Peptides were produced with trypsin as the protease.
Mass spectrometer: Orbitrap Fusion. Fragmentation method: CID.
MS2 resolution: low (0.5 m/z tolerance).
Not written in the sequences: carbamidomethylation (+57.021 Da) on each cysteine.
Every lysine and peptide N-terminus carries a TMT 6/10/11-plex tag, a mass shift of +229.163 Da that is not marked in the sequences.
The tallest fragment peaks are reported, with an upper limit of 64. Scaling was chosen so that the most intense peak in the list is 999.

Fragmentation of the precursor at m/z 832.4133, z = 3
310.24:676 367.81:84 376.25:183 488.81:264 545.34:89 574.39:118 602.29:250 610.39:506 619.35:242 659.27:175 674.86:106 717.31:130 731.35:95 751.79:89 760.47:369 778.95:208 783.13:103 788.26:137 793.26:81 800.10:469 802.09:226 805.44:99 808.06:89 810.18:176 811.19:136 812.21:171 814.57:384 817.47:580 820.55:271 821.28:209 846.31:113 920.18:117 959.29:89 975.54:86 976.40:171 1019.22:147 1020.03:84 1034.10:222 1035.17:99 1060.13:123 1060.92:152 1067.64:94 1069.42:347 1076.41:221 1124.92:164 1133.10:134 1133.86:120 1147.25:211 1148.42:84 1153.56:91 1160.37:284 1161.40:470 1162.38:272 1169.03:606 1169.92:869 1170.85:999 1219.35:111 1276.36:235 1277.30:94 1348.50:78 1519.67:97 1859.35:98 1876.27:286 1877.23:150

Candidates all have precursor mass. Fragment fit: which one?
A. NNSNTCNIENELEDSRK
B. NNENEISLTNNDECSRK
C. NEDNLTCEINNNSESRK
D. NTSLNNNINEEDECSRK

Option A, NNSNTCNIENELEDSRK. b and y ions that find a matching peak: 24 for A, 8 for B, 6 for C and 8 for D.

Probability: 0.99
Explained peaks: y3 2+ 310.24, y4 2+ 367.81, y1 376.25, y6 2+ 488.81, b8 2+ 574.39, y3-NH3 602.29, y8 2+ 610.39, y3 619.35, b4 659.27, y9 2+ 674.86, y4-NH3 717.31, y10 2+ 731.35, b11 2+ 760.47, y11 2+ 788.26, y5-NH3 846.31, b6 920.18, y6-NH3 959.29, y6 976.40, y15 2+ 1019.22, b7 1034.10, b7 iso1 1035.17, b16 2+ 1060.92, y16 2+ 1076.41, b8 1147.25, b8 iso1 1148.42, y8 1219.35, b9 1276.36, b9 iso1 1277.30, y9 1348.50, b11 1519.67